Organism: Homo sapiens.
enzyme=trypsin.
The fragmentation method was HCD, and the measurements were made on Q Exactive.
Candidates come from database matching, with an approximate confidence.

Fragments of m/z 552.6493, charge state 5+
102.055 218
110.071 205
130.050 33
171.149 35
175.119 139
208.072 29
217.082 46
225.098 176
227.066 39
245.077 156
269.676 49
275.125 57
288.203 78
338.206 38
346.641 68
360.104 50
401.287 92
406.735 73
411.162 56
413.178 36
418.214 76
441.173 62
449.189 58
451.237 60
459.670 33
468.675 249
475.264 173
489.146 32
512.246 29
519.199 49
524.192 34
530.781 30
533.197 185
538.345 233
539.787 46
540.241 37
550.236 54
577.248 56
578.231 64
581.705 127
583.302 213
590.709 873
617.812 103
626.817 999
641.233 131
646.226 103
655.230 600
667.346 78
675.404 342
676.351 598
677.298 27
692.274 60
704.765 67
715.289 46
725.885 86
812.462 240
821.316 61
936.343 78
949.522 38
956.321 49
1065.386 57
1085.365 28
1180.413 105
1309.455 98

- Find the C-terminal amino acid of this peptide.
  It is arginine (R).

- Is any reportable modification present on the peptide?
  Nope.

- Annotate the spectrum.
  175.119 (y(1) +R), 288.203 (y(2) +L), 401.287 (y(3) +I), 538.345 (y(4) +H), 269.676 (y(4)^2), 675.404 (y(5) +H), 338.206 (y(5)^2), 812.462 (y(6) +H), 406.735 (y(6)^2), 949.522 (y(7) +H), 475.264 (y(7)^2), 539.787 (y(8)^2 +E), 583.302 (y(9)^2 +S), 626.817 (y(10)^2 +S), 418.214 (y(10)^3), 676.351 (y(11)^2 +V), 451.237 (y(11)^3), 725.885 (y(12)^2 +V), 225.098 (b(2) +SH), 449.189 (b(4) +SH), 577.248 (b(5) +Q), 692.274 (b(6) +D), 346.641 (b(6)^2), 821.316 (b(7) +E), 411.162 (b(7)^2), 936.343 (b(8) +D), 468.675 (b(8)^2), 1065.386 (b(9) +E), 533.197 (b(9)^2), 1180.413 (b(10) +D), 590.709 (b(10)^2), 1309.455 (b(11) +E), 655.230 (b(11)^2), 704.765 (b(12)^2 +V), 530.781 (y(8)-18^2), 617.812 (y(10)-18^2), 667.346 (y(11)-18^2), 459.670 (b(8)-18^2), 524.192 (b(9)-18^2), 581.705 (b(10)-18^2), 646.226 (b(11)-18^2), 217.082 (int. SE), 227.066 (int. DE-18), 245.077 (int. DE), 275.125 (int. HH), 360.104 (int. DED), 441.173 (int. SSEH), 489.146 (int. DEDE), 102.055 (imm E), 110.071 (imm H)

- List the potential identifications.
  SHSHQDEDEDEVVSSEHHHHILR - secure, 99%